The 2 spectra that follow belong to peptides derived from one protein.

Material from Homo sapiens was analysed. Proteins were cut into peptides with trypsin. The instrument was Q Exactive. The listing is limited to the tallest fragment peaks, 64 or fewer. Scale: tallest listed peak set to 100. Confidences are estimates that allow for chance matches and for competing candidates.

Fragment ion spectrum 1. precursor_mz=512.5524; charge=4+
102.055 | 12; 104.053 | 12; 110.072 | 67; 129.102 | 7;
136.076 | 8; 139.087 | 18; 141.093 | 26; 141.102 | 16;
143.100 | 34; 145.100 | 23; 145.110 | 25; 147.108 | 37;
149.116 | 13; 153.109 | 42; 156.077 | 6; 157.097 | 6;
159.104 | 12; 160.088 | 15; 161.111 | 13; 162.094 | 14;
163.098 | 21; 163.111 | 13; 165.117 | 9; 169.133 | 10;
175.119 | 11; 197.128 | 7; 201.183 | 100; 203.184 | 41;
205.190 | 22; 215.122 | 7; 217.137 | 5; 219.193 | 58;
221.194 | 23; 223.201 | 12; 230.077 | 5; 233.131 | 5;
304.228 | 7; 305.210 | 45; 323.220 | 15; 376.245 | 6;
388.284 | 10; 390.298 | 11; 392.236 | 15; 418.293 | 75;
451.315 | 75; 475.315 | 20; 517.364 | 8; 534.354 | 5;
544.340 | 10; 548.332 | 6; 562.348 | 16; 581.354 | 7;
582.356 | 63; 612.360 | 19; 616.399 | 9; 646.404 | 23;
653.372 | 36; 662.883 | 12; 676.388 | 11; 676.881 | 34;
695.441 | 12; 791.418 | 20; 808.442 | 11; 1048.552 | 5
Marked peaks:
- b1, 418.293
- y1, 451.315
- y2, 582.356
- cleaved tag, 305.210
- b7 2+, 676.881
- b5, 791.418
- b2, 475.315
- b6 2+, 612.360
- b3, 562.348
- immonium E, 102.055
- y3, 695.441
- immonium M, 104.053
- b4, 676.388
- a1, 390.298
- b3-H2O, 544.340
- a3, 534.354
Suggested sequence: (+304.21)-LGSNDK(+304.21)EIMK(+304.21) 99%

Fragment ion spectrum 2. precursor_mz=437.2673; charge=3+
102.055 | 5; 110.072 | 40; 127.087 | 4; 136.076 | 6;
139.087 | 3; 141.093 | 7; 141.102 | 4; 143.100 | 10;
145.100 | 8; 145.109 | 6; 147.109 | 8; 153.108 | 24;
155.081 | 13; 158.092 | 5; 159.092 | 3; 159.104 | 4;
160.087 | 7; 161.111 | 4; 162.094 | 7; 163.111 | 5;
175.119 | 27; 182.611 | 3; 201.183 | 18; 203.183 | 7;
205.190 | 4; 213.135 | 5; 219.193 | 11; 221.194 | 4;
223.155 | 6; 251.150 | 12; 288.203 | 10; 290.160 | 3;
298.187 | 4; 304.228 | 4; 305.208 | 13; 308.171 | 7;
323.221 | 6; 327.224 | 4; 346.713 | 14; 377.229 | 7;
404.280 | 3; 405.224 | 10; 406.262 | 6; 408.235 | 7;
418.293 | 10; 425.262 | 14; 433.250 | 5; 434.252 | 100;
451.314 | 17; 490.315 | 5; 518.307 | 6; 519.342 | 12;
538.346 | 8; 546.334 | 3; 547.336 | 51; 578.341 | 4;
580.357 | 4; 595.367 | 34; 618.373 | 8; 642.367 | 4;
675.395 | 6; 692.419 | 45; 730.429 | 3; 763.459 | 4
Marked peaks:
- b1, 434.252
- b2, 547.336
- y6, 692.419
- immonium H, 110.072
- y5, 595.367
- y1, 175.119
- y3, 425.262
- y6 2+, 346.713
- int(PG), 155.081
- a2, 519.342
- int(LH), 251.150
- y2, 288.203
- int(PGLH), 405.224
- b3, 618.373
- y4, 538.346
- int(GLH), 308.171
- y3-NH3, 408.235
- int(LH-CO), 223.155
- y6-NH3, 675.395
- a1, 406.262
- int(PGLHL), 518.307
- immonium E, 102.055
- y3 2+, 213.135
- y1-NH3, 158.092
- y5-NH3, 578.341
- int(PG-CO), 127.087
- y7, 763.459
- y5 2+, 298.187
Suggested sequence: (+304.21)-ELAPGLHLR 99%

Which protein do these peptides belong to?
Tubulointerstitial nephritis antigen-like (TINAGL1, Q9GZM7).

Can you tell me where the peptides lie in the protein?
ELAPGLHLR (30-38), LGSNDKEIMK (346-355).

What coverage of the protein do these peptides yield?
4% coverage, from 19 of 467 residues.